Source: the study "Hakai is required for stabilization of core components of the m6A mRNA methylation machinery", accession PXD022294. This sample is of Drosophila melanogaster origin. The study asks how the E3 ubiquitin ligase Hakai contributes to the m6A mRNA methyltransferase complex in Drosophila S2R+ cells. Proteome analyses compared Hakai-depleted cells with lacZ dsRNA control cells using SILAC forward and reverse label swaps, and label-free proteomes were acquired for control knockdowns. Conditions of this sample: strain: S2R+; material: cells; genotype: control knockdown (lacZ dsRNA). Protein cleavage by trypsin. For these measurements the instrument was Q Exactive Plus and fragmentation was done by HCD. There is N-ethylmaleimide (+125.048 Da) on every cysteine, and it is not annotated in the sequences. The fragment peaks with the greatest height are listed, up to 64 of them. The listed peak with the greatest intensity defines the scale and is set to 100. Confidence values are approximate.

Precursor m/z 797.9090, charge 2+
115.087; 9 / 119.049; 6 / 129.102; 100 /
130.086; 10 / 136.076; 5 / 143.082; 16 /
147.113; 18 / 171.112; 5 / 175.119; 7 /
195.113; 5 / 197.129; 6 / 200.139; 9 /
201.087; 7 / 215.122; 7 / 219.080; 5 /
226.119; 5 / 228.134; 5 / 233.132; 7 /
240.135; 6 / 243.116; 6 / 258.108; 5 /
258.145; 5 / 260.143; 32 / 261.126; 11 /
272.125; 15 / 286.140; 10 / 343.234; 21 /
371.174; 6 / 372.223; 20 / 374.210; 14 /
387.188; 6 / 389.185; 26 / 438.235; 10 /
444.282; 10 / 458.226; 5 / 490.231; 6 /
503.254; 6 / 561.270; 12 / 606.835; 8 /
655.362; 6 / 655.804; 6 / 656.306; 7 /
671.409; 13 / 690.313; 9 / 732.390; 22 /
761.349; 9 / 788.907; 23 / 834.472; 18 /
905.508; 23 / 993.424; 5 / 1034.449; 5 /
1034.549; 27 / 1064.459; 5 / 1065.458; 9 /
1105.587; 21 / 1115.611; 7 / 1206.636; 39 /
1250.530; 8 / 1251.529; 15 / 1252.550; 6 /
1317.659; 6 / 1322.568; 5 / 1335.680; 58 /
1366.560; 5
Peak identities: y1-H2O at 129.102, y1-NH3 at 130.086, Imm-Y at 136.076, y1 at 147.113, internal PV at 197.129, internal LN-CO at 200.139, internal AE at 201.087, internal LN at 228.134, internal KE-H2O at 240.135, b2-NH3 at 243.116, internal KE at 258.145, b2 at 260.143, internal AEA at 272.125, y3 at 343.234, b3-H2O at 371.174, b3 at 389.185, y4 at 444.282, b4 at 490.231, b5 at 561.270, y6 at 671.409, b6 at 690.313, y13²⁺ at 732.390, b7 at 761.349, p-H2O²⁺ at 788.907, y7 at 834.472, y8 at 905.508, y9 at 1034.549, y10 at 1105.587, y11 at 1206.636, y12-H2O at 1317.659, y12 at 1335.680
Peptide matches: {"MKETAEAYLNTPVK": 0.99}
Error: -2.4 ppm
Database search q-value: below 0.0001
Protein match: Heat shock 70 kDa protein cognate 5 (Hsc70-5, P29845)
Protein positions: 174-187
Protein's organism: Drosophila melanogaster